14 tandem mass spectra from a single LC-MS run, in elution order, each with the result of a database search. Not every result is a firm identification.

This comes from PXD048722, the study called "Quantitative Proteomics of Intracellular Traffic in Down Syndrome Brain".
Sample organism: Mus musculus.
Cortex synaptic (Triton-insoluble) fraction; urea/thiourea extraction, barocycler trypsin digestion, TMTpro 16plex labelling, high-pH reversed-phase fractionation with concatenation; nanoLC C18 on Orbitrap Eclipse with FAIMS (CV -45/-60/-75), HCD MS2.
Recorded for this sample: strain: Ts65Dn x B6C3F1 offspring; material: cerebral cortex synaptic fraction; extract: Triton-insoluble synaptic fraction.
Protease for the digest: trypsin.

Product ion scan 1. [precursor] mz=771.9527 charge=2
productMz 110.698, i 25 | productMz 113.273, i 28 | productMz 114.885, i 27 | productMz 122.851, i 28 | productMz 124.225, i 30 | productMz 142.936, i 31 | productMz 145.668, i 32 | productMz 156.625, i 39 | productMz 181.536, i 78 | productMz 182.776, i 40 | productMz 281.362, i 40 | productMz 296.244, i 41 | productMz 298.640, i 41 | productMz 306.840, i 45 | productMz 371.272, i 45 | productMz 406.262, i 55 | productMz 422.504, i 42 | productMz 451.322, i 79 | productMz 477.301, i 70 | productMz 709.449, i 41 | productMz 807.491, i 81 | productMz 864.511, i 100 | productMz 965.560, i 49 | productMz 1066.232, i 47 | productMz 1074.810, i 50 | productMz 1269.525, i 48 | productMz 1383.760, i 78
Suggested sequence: [TMTpro]-TATTGPGTTK[TMTpro] - high, 99%
Fragment matches: 451.32 y1; 807.49 y5; 864.51 y6; 965.56 y7; 406.26 b1; 477.30 b2

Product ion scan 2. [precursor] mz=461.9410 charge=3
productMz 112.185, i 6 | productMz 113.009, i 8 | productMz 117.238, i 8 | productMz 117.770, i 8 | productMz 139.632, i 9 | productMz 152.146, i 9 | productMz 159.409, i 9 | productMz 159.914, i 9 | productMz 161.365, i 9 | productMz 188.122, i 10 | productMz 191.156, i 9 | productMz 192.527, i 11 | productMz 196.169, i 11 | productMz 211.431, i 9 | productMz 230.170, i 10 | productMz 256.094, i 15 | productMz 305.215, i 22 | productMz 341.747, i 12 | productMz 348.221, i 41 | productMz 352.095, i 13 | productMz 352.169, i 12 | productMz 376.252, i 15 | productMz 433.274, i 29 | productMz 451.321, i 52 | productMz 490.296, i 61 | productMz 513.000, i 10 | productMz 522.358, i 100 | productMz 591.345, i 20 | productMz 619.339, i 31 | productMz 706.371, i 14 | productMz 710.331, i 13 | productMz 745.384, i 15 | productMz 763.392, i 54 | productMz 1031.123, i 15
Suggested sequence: [TMTpro]-AGGESGVAK[TMTpro] - high, 99%
Fragment matches: 451.32 y1; 522.36 y2; 376.25 b1; 433.27 b2; 490.30 b3; 619.34 b4; 706.37 b5; 763.39 b6; 745.38 b6-H2O; 591.35 a4; 305.22 cleaved tag

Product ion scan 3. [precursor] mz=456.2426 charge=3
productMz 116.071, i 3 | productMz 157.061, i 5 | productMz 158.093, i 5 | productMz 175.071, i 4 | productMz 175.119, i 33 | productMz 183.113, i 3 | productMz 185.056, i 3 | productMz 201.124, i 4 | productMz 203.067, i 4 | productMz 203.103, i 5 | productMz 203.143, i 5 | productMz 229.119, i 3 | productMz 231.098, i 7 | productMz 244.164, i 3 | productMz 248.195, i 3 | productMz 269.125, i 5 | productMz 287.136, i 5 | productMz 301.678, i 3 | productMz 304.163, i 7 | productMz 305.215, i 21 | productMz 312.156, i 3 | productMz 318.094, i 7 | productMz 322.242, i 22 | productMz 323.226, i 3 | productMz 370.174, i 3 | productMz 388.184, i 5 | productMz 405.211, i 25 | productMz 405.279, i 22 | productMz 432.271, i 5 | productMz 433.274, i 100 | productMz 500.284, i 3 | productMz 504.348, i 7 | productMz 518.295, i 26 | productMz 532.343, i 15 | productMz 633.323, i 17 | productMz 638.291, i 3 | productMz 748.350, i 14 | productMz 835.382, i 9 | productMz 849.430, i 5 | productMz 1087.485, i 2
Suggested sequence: [TMTpro]-QVSDDLTER - high, 99%
Fragment matches: 175.12 y1; 304.16 y2; 405.21 y3; 518.30 y4; 633.32 y5; 748.35 y6; 835.38 y7; 312.16 y8+++; 433.27 b1; 532.34 b2; 849.43 b5; 158.09 y1-NH3; 287.14 y2-NH3; 388.18 y3-NH3; 500.28 y4-H2O; 405.28 a1; 504.35 a2; 175.07 int SD-CO; 185.06 int SD-H2O; 201.12 int DL-CO; 203.07 int SD; 203.10 int TE-CO; 229.12 int DL; 231.10 int TE; 318.09 int SDD; 305.22 cleaved tag

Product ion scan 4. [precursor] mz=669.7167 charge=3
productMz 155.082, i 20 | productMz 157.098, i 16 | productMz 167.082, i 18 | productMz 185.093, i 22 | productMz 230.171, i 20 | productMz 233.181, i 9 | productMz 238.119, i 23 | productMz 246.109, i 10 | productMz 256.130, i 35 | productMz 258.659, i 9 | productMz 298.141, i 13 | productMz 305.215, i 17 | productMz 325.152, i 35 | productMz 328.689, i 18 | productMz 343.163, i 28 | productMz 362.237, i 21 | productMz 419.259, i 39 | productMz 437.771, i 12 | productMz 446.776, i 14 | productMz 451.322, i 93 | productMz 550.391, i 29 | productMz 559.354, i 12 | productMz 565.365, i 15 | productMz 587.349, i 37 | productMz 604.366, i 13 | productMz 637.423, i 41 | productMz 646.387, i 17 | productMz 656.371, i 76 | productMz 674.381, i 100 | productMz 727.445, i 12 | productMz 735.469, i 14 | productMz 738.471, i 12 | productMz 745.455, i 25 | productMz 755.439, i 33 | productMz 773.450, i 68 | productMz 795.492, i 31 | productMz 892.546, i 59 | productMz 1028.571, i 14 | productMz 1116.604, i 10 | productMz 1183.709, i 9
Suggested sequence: [TMTpro]-GGPASVPSASPGTSVK[TMTpro] - high, 99%
Fragment matches: 451.32 y1; 550.39 y2; 637.42 y3; 738.47 y4; 795.49 y5; 892.55 y6; 446.78 y6++; 362.24 b1; 419.26 b2; 587.35 b4; 674.38 b5; 773.45 b6; 1028.57 b9; 437.77 y6-H2O++; 656.37 b5-H2O; 755.44 b6-H2O; 559.35 a4; 646.39 a5; 745.46 a6; 155.08 int GP; 157.10 int PS-CO; 167.08 int PS-H2O; 185.09 int PS; 238.12 int PAS-H2O; 246.11 int SAS; 256.13 int PAS; 343.16 int PSAS; 305.22 cleaved tag

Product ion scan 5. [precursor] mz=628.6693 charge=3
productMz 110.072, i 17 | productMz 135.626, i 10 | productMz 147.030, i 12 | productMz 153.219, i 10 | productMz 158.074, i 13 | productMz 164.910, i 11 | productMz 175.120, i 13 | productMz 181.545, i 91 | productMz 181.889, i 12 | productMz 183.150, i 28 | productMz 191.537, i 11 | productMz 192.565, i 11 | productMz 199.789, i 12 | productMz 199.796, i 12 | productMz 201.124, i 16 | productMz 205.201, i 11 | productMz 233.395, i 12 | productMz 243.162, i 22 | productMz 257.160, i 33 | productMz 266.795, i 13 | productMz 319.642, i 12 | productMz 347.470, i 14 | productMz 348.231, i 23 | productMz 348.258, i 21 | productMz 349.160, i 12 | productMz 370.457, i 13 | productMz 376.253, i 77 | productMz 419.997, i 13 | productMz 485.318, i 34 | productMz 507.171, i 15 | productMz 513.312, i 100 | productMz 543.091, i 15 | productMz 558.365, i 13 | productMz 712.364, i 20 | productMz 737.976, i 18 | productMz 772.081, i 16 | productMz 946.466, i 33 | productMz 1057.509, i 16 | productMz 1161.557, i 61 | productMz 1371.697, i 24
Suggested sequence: [TMTpro]-AHPLSQSFSSYSIR - fairly high, 90%
Fragment matches: 175.12 y1; 712.36 y6; 946.47 y8; 1161.56 y10; 1371.70 y12; 376.25 b1; 513.31 b2; 257.16 b2++; 348.26 a1; 485.32 a2; 201.12 int LS; 110.07 Imm-H

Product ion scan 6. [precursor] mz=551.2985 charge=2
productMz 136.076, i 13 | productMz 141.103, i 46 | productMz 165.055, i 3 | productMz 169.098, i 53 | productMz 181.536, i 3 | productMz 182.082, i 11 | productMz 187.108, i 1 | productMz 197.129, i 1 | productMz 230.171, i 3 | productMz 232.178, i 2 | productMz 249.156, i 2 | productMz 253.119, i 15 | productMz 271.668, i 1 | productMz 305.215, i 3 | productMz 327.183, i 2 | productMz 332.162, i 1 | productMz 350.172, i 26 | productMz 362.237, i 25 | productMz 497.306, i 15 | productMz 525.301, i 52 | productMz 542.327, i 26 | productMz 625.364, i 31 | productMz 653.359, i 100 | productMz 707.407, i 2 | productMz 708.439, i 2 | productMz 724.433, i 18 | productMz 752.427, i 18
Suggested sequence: [TMTpro]-GYQVPAY - high, 99%
Fragment matches: 182.08 y1; 253.12 y2; 350.17 y3; 362.24 b1; 525.30 b2; 653.36 b3; 752.43 b4; 332.16 y3-H2O; 497.31 a2; 625.36 a3; 724.43 a4; 141.10 int PA-CO; 169.10 int PA; 197.13 int VP; 136.08 Imm-Y; 305.22 cleaved tag

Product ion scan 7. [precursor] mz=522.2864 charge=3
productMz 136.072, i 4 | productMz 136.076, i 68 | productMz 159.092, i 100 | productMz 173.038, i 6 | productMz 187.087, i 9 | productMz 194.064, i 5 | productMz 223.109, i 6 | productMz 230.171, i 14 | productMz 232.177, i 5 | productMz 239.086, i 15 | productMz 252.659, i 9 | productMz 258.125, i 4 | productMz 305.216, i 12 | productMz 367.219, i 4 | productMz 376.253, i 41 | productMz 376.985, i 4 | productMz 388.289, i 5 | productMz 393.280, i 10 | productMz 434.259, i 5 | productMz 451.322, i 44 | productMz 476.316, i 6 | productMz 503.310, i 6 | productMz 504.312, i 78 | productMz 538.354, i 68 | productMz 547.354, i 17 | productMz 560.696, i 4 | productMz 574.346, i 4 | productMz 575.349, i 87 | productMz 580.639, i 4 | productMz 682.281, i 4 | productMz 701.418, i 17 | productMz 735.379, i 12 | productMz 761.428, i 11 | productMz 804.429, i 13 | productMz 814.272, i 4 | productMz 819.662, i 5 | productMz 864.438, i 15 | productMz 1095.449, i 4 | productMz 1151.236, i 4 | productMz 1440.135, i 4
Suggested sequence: [TMTpro]-AQAWCYSK[TMTpro] - high, 99%
Fragment matches: 451.32 y1; 538.35 y2; 701.42 y3; 804.43 y4; 376.25 b1; 504.31 b2; 575.35 b3; 761.43 b4; 864.44 b5; 476.32 a2; 547.35 a3; 258.13 int AW; 136.08 Imm-Y; 159.09 Imm-W; 305.22 cleaved tag

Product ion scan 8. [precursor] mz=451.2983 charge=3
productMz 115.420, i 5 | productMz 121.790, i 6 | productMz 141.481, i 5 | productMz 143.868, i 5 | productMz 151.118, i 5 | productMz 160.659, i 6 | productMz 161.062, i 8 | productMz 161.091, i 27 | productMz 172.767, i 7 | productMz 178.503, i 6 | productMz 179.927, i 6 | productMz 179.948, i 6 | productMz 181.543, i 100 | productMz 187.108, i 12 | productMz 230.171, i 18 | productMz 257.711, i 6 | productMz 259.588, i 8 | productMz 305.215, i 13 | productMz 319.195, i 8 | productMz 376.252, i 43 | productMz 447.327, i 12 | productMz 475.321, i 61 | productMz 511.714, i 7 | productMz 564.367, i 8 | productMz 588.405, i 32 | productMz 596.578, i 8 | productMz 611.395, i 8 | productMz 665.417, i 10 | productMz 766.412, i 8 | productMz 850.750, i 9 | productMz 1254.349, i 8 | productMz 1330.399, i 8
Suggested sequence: [TMTpro]-AVIVDVK[TMTpro] - medium, 80%
Fragment matches: 665.42 y3; 376.25 b1; 475.32 b2; 588.41 b3; 447.33 a2; 305.22 cleaved tag

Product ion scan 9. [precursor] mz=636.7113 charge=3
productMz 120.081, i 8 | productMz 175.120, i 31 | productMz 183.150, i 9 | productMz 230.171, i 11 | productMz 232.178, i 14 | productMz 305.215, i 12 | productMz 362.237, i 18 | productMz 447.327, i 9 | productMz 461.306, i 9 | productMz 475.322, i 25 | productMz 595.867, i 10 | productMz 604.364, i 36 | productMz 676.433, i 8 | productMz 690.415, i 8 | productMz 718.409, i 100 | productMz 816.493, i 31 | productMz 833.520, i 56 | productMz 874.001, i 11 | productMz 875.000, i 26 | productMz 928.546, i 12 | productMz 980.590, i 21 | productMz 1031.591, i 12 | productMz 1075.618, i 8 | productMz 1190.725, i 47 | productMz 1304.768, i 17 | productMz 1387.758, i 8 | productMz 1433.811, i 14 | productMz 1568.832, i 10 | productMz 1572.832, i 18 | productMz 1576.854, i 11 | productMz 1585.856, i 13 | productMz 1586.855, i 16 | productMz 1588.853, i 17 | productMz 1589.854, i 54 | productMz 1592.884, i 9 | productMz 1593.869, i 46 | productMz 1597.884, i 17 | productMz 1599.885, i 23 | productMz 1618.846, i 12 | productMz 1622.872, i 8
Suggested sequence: [TMTpro]-GLENPLFPK[TMTpro]ER - high, 99%
Fragment matches: 175.12 y1; 833.52 y4; 980.59 y5; 1190.73 y7; 595.87 y7++; 1304.77 y8; 1433.81 y9; 362.24 b1; 475.32 b2; 604.36 b3; 718.41 b4; 928.55 b6; 1075.62 b7; 816.49 y4-NH3; 447.33 a2; 690.42 a4; 120.08 Imm-F; 305.22 cleaved tag

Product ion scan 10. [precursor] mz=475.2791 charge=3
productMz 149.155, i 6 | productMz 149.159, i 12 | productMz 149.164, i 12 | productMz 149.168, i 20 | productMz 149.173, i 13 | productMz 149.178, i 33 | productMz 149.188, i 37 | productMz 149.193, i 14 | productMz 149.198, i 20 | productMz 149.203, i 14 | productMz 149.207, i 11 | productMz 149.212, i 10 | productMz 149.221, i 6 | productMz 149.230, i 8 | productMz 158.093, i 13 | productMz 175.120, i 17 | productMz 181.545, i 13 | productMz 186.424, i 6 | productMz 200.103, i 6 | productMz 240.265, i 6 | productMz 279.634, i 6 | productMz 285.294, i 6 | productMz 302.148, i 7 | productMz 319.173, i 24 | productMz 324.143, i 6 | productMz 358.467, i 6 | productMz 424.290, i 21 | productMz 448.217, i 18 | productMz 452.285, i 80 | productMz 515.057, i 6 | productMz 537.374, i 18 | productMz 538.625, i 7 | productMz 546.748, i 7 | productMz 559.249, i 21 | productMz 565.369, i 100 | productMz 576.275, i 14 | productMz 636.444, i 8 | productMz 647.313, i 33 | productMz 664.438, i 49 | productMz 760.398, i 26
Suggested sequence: [TMTpro]-FIVLAQEGSR - high, 99%
Fragment matches: 175.12 y1; 319.17 y3; 448.22 y4; 576.28 y5; 647.31 y6; 760.40 y7; 452.29 b1; 565.37 b2; 664.44 b3; 158.09 y1-NH3; 302.15 y3-NH3; 559.25 y5-NH3; 279.63 y5-H2O++; 424.29 a1; 537.37 a2; 636.44 a3; 200.10 int AQ

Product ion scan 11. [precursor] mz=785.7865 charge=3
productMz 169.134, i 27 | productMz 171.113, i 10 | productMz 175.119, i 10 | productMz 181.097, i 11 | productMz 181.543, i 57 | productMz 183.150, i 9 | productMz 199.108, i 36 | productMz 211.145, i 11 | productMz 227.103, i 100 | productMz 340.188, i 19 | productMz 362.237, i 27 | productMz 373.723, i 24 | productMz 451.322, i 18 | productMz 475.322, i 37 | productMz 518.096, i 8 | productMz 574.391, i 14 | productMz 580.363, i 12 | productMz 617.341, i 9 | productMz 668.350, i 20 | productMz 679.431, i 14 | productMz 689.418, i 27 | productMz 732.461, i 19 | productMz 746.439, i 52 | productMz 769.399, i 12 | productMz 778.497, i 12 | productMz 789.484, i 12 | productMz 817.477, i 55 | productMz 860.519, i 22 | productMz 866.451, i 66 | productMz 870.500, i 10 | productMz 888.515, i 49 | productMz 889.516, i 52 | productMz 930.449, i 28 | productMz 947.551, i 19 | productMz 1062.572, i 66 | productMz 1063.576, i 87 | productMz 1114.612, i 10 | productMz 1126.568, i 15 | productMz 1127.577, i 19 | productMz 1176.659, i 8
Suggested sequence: [TMTpro]-VSLQQSPLVM[Oxidation]SSVVEK[TMTpro] - fairly high, 90%
Fragment matches: 451.32 y1; 580.36 y2; 679.43 y3; 778.50 y4; 732.46 b4; 860.52 b5; 947.55 b6

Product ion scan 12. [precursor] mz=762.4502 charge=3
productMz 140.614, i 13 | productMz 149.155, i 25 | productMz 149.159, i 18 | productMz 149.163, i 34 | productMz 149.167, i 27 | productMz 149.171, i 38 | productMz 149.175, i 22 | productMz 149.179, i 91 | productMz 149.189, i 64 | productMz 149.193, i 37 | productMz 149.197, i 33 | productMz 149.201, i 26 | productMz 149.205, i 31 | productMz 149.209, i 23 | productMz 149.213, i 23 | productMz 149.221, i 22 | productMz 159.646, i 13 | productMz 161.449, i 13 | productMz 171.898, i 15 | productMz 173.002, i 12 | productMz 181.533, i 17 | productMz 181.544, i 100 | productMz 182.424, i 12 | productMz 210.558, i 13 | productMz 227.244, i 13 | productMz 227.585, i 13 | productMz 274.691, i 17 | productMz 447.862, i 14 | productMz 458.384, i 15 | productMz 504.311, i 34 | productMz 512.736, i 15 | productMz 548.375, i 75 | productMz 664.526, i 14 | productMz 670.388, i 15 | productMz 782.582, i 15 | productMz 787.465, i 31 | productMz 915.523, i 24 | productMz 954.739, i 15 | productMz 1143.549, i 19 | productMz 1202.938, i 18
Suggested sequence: [TMTpro]-AQPSVQISPVLTPDPK[TMTpro] - fairly high, 90%
Fragment matches: 548.38 y2; 274.69 y2++; 504.31 b2; 787.47 b5; 915.52 b6; 670.39 b4-H2O

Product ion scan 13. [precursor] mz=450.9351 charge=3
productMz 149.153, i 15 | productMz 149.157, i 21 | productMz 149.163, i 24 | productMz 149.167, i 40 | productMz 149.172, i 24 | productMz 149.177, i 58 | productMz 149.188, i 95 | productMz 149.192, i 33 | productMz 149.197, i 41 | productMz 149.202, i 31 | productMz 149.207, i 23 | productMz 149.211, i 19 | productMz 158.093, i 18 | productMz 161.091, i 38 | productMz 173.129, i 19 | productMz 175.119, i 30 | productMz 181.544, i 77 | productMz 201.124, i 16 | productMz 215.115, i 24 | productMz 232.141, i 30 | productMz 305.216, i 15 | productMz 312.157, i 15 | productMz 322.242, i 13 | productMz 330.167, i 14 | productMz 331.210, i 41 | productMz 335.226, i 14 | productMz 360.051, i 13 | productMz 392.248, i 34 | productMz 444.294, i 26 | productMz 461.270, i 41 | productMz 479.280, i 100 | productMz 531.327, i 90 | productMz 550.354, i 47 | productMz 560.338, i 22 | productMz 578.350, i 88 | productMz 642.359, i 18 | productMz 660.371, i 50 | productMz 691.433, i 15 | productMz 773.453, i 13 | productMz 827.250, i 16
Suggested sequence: [TMTpro]-SSVLESLVGR - high, 99%
Fragment matches: 175.12 y1; 232.14 y2; 331.21 y3; 444.29 y4; 531.33 y5; 660.37 y6; 773.45 y7; 392.25 b1; 479.28 b2; 578.35 b3; 691.43 b4; 158.09 y1-NH3; 215.12 y2-NH3; 642.36 y6-H2O; 461.27 b2-H2O; 560.34 b3-H2O; 550.35 a3; 173.13 int SL-CO; 201.12 int SL; 312.16 int LES-H2O; 330.17 int LES; 305.22 cleaved tag

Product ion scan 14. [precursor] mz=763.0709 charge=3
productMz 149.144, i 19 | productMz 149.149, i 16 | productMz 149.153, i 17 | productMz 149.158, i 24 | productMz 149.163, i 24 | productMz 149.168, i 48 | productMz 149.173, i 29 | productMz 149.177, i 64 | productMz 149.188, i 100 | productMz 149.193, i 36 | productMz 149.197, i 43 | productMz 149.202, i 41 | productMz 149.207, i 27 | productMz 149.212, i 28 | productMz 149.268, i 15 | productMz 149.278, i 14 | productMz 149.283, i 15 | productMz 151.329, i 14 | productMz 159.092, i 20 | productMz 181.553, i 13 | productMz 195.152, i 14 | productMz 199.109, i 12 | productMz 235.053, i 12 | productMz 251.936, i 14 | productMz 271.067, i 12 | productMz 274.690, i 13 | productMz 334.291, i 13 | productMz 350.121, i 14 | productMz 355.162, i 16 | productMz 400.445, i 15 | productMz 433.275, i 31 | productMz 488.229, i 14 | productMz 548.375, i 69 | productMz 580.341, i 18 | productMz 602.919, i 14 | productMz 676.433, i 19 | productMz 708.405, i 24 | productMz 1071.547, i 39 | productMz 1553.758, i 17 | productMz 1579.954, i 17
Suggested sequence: [TMTpro]-QFQFTDWPEQGAPK[TMTpro] - fairly high, 90%
Fragment matches: 548.38 y2; 274.69 y2++; 676.43 y4; 433.28 b1; 580.34 b2; 708.41 b3; 1071.55 b6; 355.16 int PEQ; 159.09 Imm-W